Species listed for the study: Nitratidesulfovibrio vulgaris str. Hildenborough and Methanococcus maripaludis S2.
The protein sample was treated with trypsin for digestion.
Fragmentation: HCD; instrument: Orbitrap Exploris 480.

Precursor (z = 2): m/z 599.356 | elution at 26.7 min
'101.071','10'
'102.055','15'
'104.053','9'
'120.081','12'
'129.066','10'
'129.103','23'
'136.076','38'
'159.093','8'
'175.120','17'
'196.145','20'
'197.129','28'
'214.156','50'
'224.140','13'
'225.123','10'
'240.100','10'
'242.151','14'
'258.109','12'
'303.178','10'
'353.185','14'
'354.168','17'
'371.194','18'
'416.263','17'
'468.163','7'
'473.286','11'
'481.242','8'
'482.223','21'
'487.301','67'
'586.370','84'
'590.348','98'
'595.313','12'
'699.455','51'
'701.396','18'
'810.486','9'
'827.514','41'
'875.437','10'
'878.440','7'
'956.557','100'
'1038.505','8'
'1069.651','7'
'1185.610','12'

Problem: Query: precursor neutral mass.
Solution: 1196.697 Da, calculated as (m/z − 1.00728) × 2.

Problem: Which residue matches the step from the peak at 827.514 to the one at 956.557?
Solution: For a gap of 129.043, the match is glutamate (E), with residue mass 129.043.

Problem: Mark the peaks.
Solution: 101.071 -> a1; 102.055 -> imm(E); 175.120 -> y1; 214.156 -> a2; 224.140 -> b2-H2O; 225.123 -> b2-NH3; 240.100 -> int(EQ-H2O); 242.151 -> b2; 258.109 -> int(EQ); 303.178 -> y2; 353.185 -> b3-H2O; 354.168 -> b3-NH3; 371.194 -> b3; 416.263 -> y3; 481.242 -> b4-H2O; 482.223 -> b4-NH3; 487.301 -> y4; 586.370 -> y5; 590.348 -> parent-H2O^2; 595.313 -> b5-NH3; 699.455 -> y6; 810.486 -> y7-NH3; 827.514 -> y7; 956.557 -> y8; 1069.651 -> y9

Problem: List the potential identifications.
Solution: QIEQLVALQR (prob. 99%)

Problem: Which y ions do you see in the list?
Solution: y1, y2, y3, y4, y5, y6, y7, y8 and y9.

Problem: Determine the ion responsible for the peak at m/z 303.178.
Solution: The identity of the m/z 303.178 peak is y2: the last 2 residues (QR), charge 1+.